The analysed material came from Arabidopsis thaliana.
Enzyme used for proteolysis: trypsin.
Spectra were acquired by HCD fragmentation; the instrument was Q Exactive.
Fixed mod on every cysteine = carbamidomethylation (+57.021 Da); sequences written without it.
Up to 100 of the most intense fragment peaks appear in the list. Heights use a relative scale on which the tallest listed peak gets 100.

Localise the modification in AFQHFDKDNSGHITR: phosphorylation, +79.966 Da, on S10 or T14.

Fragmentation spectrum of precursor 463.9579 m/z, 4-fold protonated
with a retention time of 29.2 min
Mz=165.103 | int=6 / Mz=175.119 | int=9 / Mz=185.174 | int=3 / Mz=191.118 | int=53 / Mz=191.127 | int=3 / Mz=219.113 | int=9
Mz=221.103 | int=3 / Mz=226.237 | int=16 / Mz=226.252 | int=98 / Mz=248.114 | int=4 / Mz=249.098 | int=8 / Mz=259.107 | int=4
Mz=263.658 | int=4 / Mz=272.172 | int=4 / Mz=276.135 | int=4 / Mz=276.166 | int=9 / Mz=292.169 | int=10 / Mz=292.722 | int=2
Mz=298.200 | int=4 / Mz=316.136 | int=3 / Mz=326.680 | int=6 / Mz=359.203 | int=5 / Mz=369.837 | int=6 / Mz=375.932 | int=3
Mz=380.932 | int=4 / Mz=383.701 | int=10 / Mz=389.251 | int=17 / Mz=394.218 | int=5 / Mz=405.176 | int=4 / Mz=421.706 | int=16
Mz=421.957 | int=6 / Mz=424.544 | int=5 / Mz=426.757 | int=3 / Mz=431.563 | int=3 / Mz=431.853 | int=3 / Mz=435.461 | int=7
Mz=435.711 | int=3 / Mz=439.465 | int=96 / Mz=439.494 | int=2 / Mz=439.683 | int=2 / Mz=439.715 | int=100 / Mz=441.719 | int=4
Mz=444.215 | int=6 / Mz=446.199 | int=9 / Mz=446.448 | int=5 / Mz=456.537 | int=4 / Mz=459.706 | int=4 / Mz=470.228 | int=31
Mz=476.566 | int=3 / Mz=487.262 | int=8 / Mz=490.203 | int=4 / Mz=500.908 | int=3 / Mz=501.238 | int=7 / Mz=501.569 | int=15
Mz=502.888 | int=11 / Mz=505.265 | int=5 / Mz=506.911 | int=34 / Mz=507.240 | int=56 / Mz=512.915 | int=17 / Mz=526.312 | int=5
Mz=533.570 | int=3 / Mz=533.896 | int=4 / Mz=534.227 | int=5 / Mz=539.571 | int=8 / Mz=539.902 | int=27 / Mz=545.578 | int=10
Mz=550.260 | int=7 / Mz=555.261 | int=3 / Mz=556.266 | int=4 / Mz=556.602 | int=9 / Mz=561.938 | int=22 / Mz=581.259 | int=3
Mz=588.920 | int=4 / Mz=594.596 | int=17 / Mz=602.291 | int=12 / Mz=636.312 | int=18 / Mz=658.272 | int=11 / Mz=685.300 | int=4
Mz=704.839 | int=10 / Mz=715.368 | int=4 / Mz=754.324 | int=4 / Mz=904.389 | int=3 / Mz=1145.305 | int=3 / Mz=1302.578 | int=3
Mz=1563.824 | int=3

The ions y2 at 276.166, y5++ at 292.169 and y3 at 389.251 fit S10 and not T14. The modified residue is S10: AFQHFDKDNS[Phospho]GHITR.

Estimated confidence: 0.99
Annotated peaks: [(175.119, "y1 +R"), (276.166, "y2 +T"), (389.251, "y3 +I"), (526.312, "y4 +H"), (263.658, "y4++"), (292.169, "y5++ +G"), (490.203, "y8++ +DNS[Phospho]"), (369.837, "y9+++ +K"), (685.300, "y11++ +FD"), (502.888, "y12+++ +H"), (545.578, "y13+++ +Q"), (594.596, "y14+++ +F"), (446.199, "y14++++"), (219.113, "b2 +AF"), (326.680, "y6-H3PO4++"), (383.701, "y7-H3PO4++"), (505.265, "y9-H3PO4++"), (636.312, "y11-H3PO4++"), (704.839, "y12-H3PO4++"), (191.118, "a2"), (439.465, "p-H3PO4++++"), (459.706, "p-NH3++++"), (439.715, "p-H3PO4++++ isotope"), (446.448, "y14++++ isotope")]